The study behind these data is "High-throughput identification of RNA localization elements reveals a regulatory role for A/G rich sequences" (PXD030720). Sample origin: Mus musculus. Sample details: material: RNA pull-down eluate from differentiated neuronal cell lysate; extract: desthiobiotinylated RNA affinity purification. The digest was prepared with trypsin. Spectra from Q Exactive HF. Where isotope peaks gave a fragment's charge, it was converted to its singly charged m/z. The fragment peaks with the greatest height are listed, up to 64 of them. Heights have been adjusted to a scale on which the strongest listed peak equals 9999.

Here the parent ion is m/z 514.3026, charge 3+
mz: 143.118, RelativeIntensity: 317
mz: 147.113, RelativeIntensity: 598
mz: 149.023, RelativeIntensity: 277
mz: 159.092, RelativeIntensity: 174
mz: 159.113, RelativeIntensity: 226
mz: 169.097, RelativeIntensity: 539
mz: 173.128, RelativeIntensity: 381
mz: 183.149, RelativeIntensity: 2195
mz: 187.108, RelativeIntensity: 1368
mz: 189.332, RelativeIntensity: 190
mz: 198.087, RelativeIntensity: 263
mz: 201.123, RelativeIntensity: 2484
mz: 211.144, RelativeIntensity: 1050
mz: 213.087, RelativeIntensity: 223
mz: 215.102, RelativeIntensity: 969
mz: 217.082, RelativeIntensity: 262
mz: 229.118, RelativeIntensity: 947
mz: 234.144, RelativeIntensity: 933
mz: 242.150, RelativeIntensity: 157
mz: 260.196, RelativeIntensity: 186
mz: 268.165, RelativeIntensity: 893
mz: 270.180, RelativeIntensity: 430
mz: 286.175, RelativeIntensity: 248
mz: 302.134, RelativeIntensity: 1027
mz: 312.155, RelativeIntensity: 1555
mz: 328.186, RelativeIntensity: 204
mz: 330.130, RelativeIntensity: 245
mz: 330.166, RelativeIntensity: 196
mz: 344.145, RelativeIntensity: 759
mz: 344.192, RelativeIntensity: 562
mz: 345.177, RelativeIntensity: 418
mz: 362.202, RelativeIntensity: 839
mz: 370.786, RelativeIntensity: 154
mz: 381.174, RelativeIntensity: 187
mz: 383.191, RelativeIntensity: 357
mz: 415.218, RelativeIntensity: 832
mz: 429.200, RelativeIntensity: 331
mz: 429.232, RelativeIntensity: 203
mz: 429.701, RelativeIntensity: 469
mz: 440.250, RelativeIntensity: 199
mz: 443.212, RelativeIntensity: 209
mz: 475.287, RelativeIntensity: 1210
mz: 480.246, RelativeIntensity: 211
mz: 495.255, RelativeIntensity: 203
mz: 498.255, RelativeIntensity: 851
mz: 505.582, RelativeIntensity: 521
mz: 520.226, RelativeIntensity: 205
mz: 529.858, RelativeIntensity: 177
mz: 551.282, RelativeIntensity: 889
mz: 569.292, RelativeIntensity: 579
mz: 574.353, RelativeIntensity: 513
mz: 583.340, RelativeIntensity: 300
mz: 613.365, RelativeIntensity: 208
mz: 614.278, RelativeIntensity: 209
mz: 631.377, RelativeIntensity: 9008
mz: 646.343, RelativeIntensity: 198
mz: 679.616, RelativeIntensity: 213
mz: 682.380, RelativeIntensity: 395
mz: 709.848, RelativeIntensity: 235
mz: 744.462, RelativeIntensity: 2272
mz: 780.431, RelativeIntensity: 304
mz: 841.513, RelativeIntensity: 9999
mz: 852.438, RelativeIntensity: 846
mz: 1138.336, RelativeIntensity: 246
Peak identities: {"y1+ +K": 147.113, "y2+ +S": 234.144, "y3+ +Q": 362.202, "y4+ +L": 475.287, "y5+ +V": 574.353, "y6+ +G": 631.377, "y7+ +L": 744.462, "y8+ +P": 841.513, "b2+ +LS": 201.123, "b4+ +VD": 415.218, "y3-H2O+": 344.192, "y3-NH3+": 345.177, "y6-H2O+": 613.365, "b7-H2O+": 682.380, "a2+": 173.128, "internal SV-CO": 159.113, "internal AP": 169.097, "internal PL-CO": 183.149, "internal SV": 187.108, "internal PL": 211.144, "internal VD": 215.102, "internal DL": 229.118, "internal LQ": 242.150, "internal PLG": 268.165, "internal LGV": 270.180, "internal LTA": 286.175, "internal SVD": 302.134, "internal DLT-H2O": 312.155, "internal VDL": 328.186, "internal DLT": 330.166, "internal VDLT": 429.232}
Best candidate: LSVDLTAPLGVLQSK (prob. 99%)
Mods: none
Formula: C69H121N17O22
Theoretical neutral mass: 1539.8872 Da
Precursor error: -0.8 ppm
Bonds covered: 10 of 14
Source protein: Myb-binding protein 1A (Mybbp1a, Q7TPV4)